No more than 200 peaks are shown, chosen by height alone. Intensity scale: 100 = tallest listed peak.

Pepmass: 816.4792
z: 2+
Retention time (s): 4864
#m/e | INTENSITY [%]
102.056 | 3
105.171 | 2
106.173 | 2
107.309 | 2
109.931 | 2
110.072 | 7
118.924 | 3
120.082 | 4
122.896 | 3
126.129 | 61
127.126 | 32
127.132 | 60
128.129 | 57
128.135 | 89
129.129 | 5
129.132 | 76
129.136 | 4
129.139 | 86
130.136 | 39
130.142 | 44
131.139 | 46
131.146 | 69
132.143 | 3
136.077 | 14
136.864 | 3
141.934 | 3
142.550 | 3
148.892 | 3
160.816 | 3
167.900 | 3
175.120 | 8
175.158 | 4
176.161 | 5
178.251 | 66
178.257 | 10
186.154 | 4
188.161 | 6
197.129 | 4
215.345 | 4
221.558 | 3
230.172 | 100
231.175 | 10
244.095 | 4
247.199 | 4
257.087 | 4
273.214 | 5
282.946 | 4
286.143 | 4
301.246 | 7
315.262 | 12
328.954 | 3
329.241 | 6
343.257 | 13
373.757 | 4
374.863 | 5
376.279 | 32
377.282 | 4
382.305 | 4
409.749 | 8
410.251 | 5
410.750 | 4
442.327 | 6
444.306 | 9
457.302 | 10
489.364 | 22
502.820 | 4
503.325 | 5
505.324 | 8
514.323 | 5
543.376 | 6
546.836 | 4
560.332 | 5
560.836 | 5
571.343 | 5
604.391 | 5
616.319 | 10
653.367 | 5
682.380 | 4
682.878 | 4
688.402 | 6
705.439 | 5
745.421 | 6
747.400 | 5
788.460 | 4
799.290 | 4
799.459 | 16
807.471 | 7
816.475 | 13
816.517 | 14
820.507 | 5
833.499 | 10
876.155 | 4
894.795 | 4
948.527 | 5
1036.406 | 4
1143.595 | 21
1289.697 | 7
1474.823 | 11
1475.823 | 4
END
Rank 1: [TMT6plex]-INGGLDQTDLK[TMT6plex] (0.99)
Chemical formula: C65[13C]8H124N16[15N]2O23; Precursor error: +8.7 ppm; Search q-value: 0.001; Observed mass: 1630.944 Da; Peptide ends: one end was not made by the enzyme
Annotated peaks:
126.13	reporter ion
127.13	reporter ion
127.13	reporter ion
128.13	reporter ion
128.14	reporter ion
129.13	reporter ion
129.13	reporter ion
129.14	reporter ion
129.14	reporter ion
130.14	reporter ion
130.14	reporter ion
131.14	reporter ion
131.15	reporter ion
132.14	reporter ion 13C
230.17	tag ion
231.18	tag ion 13C
286.14	internal GLD
315.26	a1
343.26	b1
376.28	y1
377.28	y1 13C
457.30	b2
489.36	y2
514.32	b3
571.34	b4
604.39	y3
705.44	y4
799.46	b6
807.47	parent-H2O^2
816.48	parent^2
833.50	y5
948.53	y6
1143.60	b9
1289.70	y10

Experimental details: Sample: Desulfitobacterium hafniense DCB-2. Recorded for this sample: strain: DCB-2; material: cells; extract: OFF-Gel peptide fraction; fraction: 01. Protease: trypsin. MS/MS on Orbitrap Fusion Lumos, fragmentation by HCD.